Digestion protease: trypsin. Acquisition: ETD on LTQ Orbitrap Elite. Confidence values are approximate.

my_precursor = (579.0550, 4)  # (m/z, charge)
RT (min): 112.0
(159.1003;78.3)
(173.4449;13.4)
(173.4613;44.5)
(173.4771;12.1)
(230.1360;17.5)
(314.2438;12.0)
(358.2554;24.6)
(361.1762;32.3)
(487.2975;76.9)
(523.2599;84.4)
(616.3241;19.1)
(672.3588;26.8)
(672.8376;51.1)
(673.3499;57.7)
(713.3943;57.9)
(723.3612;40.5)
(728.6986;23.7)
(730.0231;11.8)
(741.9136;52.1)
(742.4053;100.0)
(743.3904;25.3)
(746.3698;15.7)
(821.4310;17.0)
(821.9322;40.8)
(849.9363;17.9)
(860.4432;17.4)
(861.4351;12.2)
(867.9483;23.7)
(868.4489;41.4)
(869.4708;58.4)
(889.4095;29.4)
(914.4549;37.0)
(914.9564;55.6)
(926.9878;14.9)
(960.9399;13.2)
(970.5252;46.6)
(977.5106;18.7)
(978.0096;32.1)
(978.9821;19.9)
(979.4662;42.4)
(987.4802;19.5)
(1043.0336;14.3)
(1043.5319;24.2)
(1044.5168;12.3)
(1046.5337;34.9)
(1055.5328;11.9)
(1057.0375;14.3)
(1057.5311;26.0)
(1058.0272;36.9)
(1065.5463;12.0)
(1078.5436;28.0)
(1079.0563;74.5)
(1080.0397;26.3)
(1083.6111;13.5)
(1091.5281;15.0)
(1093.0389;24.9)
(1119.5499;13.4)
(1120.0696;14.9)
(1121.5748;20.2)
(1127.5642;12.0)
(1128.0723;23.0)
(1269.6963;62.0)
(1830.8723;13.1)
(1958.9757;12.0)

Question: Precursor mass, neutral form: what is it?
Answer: The neutral mass is 2312.191 Da, from (m/z − 1.00728) × 4.

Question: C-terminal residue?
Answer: Arginine, i.e. R.

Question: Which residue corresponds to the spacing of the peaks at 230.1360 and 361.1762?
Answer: A residue mass of 131.0405, that of methionine (M), matches the observed gap of 131.0402.

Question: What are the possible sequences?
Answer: IAREEGVPTLWRGC[+57.0215]IPTMAR (99%)

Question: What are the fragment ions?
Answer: 159.10 is z1, 230.14 is z2, 358.26 is c3, 361.18 is z3, 487.30 is c4, 523.26 is z9^2, 672.36 is z6, 672.84 is z11^2, 673.35 is c6, 713.39 is c12^2, 723.36 is z12^2, 728.70 is z19^3, 741.91 is c13^2, 821.43 is z14^2, 821.93 is c14^2, 849.94 is z15^2, 869.47 is c8, 889.41 is z8, 914.45 is z16^2, 914.96 is z16^2+i, 926.99 is c16^2, 970.53 is c9, 977.51 is c17^2, 978.01 is c17^2+i, 978.98 is z17^2, 1043.03 is c18^2, 1043.53 is c18^2+i, 1057.04 is z18^2, 1057.53 is z18^2+i, 1058.03 is z18^2+2i, 1078.54 is c19^2, 1083.61 is c10, 1269.70 is c11

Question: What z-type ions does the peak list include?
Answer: z1, z2, z3, z6, z8, z9, z11, z12, z14, z15, z16, z17, z18 and z19.

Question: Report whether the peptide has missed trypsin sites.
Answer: 2; cleavage was missed after R3 and R12.

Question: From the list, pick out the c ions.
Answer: c3, c4, c6, c8, c9, c10, c11, c12, c13, c14, c16, c17, c18 and c19.

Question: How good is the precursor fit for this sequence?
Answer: The calculated m/z comes out at 579.0543, for an error of +1.2 ppm.